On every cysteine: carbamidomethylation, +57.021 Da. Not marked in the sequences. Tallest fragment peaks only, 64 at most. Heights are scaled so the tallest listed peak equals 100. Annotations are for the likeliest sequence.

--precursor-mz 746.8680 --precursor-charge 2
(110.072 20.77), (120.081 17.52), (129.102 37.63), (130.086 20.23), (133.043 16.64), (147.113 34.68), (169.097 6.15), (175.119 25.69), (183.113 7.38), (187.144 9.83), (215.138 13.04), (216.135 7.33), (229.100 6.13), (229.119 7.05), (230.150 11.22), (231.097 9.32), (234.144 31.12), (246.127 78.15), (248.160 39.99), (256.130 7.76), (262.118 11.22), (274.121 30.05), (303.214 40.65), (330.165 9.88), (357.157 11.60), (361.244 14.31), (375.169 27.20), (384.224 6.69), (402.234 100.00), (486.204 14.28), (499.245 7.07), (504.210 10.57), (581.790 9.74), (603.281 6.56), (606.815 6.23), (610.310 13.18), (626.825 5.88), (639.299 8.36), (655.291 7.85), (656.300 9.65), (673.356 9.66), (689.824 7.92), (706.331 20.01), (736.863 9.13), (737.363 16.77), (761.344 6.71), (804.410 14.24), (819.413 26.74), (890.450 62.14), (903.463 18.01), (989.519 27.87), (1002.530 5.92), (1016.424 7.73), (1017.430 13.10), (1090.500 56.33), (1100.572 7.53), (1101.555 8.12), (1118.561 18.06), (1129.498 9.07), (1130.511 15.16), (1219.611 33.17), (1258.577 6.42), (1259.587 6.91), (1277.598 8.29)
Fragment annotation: 133.04 [a1] | 175.12 [y1] | 187.14 [internal LT-CO] | 215.14 [internal LT] | 229.12 [internal EV] | 231.10 [internal TE] | 246.13 [a2] | 274.12 [b2] | 303.21 [y2] | 330.17 [internal TEV] | 357.16 [b3-H2O] | 375.17 [b3] | 486.20 [b4-H2O] | 504.21 [b4] | 603.28 [b5] | 610.31 [y10²⁺] | 656.30 [b6-H2O] | 706.33 [y5] | 819.41 [y6] | 890.45 [y7] | 989.52 [y8] | 1118.56 [y9] | 1219.61 [y10]
Best match: CLTEVALCQDKR
Estimated probability: 0.99
Could also be: none in contention
Mods: only the fixed ones
Mass error: +2.7 ppm
Bonds covered: 8 of 11
Protein match: Serine-protein kinase ATM (ATM, Q13315)
Position in protein: 458-469
Organism: Homo sapiens
Precursor neutral mass: 1491.721 Da

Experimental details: The sample was obtained from Homo sapiens. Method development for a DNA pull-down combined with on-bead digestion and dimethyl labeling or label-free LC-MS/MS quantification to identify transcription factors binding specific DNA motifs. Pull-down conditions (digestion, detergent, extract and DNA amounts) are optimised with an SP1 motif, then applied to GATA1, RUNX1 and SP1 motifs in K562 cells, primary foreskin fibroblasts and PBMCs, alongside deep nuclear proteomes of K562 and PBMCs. Recorded for this sample: material: peripheral blood mononuclear cell nuclear extract; treatment: none (nuclear proteome); extract: nuclear extract, FASP digest; method: label-free, SAX fractionation; fraction: SAX pH 11. The protease used was trypsin. Fragmented by HCD.